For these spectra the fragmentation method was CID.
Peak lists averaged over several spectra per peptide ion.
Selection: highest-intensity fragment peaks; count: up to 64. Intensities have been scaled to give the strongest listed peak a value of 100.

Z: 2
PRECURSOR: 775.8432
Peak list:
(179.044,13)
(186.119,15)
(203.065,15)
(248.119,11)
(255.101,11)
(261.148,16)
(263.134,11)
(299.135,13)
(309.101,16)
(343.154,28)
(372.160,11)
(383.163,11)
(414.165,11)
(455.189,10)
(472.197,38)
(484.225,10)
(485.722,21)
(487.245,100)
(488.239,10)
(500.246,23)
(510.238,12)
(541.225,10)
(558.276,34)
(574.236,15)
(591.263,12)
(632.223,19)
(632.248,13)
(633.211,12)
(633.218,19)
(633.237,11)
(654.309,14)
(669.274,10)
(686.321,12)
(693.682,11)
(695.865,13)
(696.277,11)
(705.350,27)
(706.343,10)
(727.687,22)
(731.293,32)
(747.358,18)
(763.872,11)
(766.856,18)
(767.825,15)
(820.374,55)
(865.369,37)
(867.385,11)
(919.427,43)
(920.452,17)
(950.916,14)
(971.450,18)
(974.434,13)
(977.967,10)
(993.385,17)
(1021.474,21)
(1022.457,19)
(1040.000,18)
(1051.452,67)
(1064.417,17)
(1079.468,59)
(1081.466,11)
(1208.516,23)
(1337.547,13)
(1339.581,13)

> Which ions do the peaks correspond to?
186.12 -> a2; 261.15 -> y3; 343.15 -> b3; 472.20 -> b4; 487.25 -> y5; 558.28 -> y6; 632.22 -> b5; 669.27 -> y12++; 705.35 -> y7; 706.34 -> y7 isotope; 731.29 -> b6; 820.37 -> y8; 919.43 -> y9; 993.39 -> b8; 1064.42 -> b9; 1079.47 -> y10; 1208.52 -> y11; 1337.55 -> y12

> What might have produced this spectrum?
NVEEC[Carbamidomethyl]VDFAPEGGK [high]

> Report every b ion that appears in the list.
b3, b4, b5, b6, b8 and b9.

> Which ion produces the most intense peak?
You are looking at y5 at m/z 487.245, which corresponds to the last 5 residues (PEGGK), charge 1+.

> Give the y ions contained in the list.
y3, y5, y6, y7, y8, y9, y10, y11 and y12.

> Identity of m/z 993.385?
The peak at m/z 993.385 comes from b8, that is, the first 8 residues (NVEECVDF), charge 1+.